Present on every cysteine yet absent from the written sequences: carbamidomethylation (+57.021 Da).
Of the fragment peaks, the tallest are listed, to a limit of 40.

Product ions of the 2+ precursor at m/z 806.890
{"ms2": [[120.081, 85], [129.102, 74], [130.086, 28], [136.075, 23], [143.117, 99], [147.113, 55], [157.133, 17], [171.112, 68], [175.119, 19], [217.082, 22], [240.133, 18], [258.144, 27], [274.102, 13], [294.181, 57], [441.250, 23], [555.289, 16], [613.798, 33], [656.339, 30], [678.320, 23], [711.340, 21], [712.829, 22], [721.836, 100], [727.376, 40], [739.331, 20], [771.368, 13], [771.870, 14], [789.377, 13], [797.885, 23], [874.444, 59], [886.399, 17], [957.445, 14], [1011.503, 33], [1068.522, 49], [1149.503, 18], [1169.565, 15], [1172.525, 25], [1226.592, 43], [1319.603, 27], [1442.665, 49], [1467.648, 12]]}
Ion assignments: 147.113 is y1, 294.181 is y2, 441.250 is y3, 555.289 is y4, 656.339 is y5, 727.376 is y6, 874.444 is y7, 1011.503 is y8, 1068.522 is y9, 1169.565 is y10, 1226.592 is y11, 613.798 is y11^2, 678.320 is y12^2, 1442.665 is y13, 721.836 is y13^2, 771.368 is y14^2, 171.112 is b2, 258.144 is b3, 739.331 is b8, 886.399 is b9, 957.445 is b10, 1172.525 is b12, 1319.603 is b13, 129.102 is y1-H2O, 130.086 is y1-NH3, 712.829 is y13-H2O^2, 240.133 is b3-H2O, 143.117 is a2, 711.340 is a8, 797.885 is precursor-H2O^2, 217.082 is int(SE), 274.102 is int(SEG), 120.081 is immonium F, 771.870 is y14^2 13C
Best match: AVSEGTGHFATNFFK
Est. probability: 99%
Modified residues: none; Calculated monoisotopic mass: 1611.7682 Da; Matched intensity: 93%; Measured neutral mass: 1611.765 Da

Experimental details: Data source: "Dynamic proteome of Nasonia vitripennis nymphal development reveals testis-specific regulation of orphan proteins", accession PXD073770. The sample under study is from Nasonia vitripennis. The digestion used trypsin. Instrument of acquisition: Q Exactive HF.